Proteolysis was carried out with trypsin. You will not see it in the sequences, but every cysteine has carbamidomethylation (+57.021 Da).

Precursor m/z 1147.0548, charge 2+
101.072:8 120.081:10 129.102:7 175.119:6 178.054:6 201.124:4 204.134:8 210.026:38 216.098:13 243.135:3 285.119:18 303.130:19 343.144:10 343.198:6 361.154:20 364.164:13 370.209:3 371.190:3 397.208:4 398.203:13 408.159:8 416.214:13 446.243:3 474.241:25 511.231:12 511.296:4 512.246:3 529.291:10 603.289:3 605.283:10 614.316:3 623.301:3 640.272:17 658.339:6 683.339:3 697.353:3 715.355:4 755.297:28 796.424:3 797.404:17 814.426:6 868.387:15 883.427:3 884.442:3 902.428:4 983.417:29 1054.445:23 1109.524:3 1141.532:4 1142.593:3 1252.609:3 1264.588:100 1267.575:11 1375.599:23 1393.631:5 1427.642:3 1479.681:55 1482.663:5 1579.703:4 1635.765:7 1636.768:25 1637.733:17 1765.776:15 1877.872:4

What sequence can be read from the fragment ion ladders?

The precursor's neutral mass is 2292.095 Da, given m/z 1147.0548 and charge 2+.

The y series goes from the C-terminus, and its starting value is water plus a proton (19.018):
y2 204.134: +185.116 = a gap that fits G + K (order open)
y3 364.164: +160.030 = C(+57.02)
y4 511.231: +147.067 = F
y5 640.272: +129.041 = E
y6 755.297: +115.025 = D
y7 868.387: +113.090 = L/I
y8 983.417: +115.030 = D
y9 1054.445: +71.028 = A
y11 1264.588: +210.143 = a gap that fits L/I + P (order open)
y13 1479.681: +215.093 = a gap that fits N + T, or Q + S (order open)
y ion 1635.765: +156.084 = a gap that fits R, or G + V (order open)
y ion 1877.872: +242.107 = a gap that fits E + L/I, or N + Q (order open)
Step from the final y ion to the whole peptide (MH+): 415.23 = a gap, left open

Stepping through the b ions from the N-terminus, beginning from a proton (1.007):
b2 216.098: +215.091 = a gap that fits N + T, or Q + S (order open)
b3 303.130: +87.032 = S
b4 416.214: +113.084 = L/I
b5 529.291: +113.077 = L/I
b6 658.339: +129.048 = E
b7 715.355: +57.016 = G
b8 814.426: +99.071 = V

So far the sequence reads [215.091 Da]SLLEGV[215.093 Da][210.143 Da]ADLDEFC[185.116 Da], with masses in place of the unread parts. I and L are not distinguished.

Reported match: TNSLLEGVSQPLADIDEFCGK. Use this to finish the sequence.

215.091 Da is TN, whose residues add up to 215.091.
215.093 Da is SQ, whose residues add up to 215.091.
210.143 Da is PL, whose residues add up to 210.137.
185.116 Da is GK, whose residues add up to 185.116.
Total: 2292.094 Da calculated, 2292.095 Da from the precursor.

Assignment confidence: almost certain, 99%
What each peak is:
1264.59 y11+
1479.68 y13+
983.42 y8+
755.30 y6+
1375.60 y12-NH3+
1054.45 y9+
303.13 b3+
285.12 b3-H2O+
797.40 b8-NH3+
640.27 y5+
868.39 y7+
398.20 b4-H2O+
416.21 b4+
364.16 y3+
216.10 b2+
511.23 y4+
529.29 b5+
120.08 imm. F
101.07 imm. Q
204.13 y2+
1635.77 y15+
129.10 y1-H2O+
658.34 b6+
814.43 b8+
715.36 b7+
1877.87 y17+
201.12 internal-SL
397.21 internal-PLAD
511.30 b5-H2O+
796.42 b8-H2O+
697.35 b7-H2O+
884.44 b9-NH3+
243.14 internal-LE